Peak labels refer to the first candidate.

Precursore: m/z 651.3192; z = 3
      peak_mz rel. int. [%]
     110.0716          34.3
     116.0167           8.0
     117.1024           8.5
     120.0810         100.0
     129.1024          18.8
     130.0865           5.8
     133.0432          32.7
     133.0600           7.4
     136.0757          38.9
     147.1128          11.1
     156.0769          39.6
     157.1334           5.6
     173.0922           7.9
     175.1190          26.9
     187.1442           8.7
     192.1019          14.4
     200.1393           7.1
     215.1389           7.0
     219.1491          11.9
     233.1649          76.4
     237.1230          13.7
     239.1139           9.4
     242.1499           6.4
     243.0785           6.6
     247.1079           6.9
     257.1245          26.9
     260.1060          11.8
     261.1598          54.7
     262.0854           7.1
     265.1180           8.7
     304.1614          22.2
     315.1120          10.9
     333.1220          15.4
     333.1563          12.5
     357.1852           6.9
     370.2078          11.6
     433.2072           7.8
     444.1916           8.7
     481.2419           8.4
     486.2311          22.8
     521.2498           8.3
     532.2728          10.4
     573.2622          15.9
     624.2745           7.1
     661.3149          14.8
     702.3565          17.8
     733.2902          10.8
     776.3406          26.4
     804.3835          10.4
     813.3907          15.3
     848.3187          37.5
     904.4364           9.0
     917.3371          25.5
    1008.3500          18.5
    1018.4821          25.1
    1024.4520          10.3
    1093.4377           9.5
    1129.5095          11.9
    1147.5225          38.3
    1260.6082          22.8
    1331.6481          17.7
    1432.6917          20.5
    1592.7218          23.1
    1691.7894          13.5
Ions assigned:
175.12 → y1
304.16 → y2
433.21 → y3
532.27 → y4
661.31 → y5
776.34 → y6
904.44 → y7
1018.48 → y8
1147.52 → y9
1260.61 → y10
1331.65 → y11
1432.69 → y12
1592.72 → y13
1691.79 → y14
261.16 → b2
1129.51 → y9-H2O
233.16 → a2
173.09 → TA internal
260.11 → VC(+57.02) internal
262.09 → C(+57.02)T internal
315.11 → C(+57.02)TA-H2O internal
333.12 → C(+57.02)TA internal
120.08 → imm. F
133.04 → imm. C(cam)
Best candidate: LFVC(+57.02)TAIENKDEVEER
ID confidence: 99%
Modified residues: carbamidomethylation on C4 | Elemental formula: C83H134N22O30S | Precursor error: +0.0 ppm | Bond coverage: 14 of 15 | Neutral mass: 1950.936 Da | Residues the ladder does not order: L1-F2

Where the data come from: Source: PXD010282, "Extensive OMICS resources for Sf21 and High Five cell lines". Species in the dataset: Spodoptera frugiperda and Trichoplusia ni. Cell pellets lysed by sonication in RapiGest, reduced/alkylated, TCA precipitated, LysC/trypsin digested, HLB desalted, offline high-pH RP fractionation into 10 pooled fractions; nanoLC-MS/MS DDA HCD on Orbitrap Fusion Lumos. Sample details: strain: Sf21; material: cells; extract: tryptic peptides, high pH reversed-phase prefractionated; method: MaxQuant Andromeda peak list, HCD FTMS. enzyme=trypsin. The software merged each recognised isotope cluster into one peak at charge 1.